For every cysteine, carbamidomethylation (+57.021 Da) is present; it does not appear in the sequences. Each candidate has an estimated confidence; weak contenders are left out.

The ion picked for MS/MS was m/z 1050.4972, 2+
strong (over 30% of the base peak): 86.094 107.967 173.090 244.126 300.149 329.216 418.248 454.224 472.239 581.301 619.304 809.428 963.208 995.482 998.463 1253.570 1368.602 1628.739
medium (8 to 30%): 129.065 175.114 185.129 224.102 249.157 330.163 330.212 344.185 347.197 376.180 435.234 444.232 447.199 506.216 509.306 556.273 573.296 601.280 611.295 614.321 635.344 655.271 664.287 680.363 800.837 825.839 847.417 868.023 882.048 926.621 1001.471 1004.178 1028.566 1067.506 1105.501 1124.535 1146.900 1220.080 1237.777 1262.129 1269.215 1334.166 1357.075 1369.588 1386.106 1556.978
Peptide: TAALDFLDEEWEVYATAR
Chance of being right: 0.99
Alternatives: n/a
Theoretical neutral mass: 2098.9848 Da
Mass error: -2.3 ppm
Intensity explained: 43%
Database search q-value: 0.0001
From protein: SDR family oxidoreductase (yusZ4, I3R2E7)
Assignments: L/I immonium = 86.09 | b_2 = 173.09 | AL internal = 185.13 | b_3 = 244.13 | y_3 = 347.20 | y_4 = 418.25 | b_5-18 = 454.22 | b_5 = 472.24 | y_5 = 581.30 | b_6 = 619.30 | y_6 = 680.36 | y_7 = 809.43 | b_8 = 847.42 | y_8 = 995.48 | b_10 = 1105.50 | y_9 = 1124.54 | y_10 = 1253.57 | y_11 = 1368.60 | y_13 = 1628.74

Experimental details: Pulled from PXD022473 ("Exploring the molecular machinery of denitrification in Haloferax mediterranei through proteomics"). This sample is of Haloferax mediterranei ATCC 33500 origin. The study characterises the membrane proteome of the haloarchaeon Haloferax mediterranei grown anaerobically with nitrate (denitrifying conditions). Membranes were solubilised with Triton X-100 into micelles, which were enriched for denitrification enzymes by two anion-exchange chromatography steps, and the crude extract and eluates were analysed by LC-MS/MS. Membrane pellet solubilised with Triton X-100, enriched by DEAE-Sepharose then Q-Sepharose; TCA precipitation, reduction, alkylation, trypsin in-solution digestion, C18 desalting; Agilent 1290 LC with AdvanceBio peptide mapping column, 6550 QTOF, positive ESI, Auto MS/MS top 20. Experimental condition: strain: R-4 (ATCC 33500); material: membrane fraction (detergent micelles); genotype: wild type; treatment: anaerobic with 50 mM nitrate (denitrifying); time: 6 days anaerobic incubation; medium: 20% salt water with 0.5% yeast extract; extract: Triton X-100 solubilised membrane proteins; method: reversed-phase peptide LC, positive ESI QTOF, Auto MS/MS. Proteins were proteolysed with trypsin. Method used for fragmentation: CID.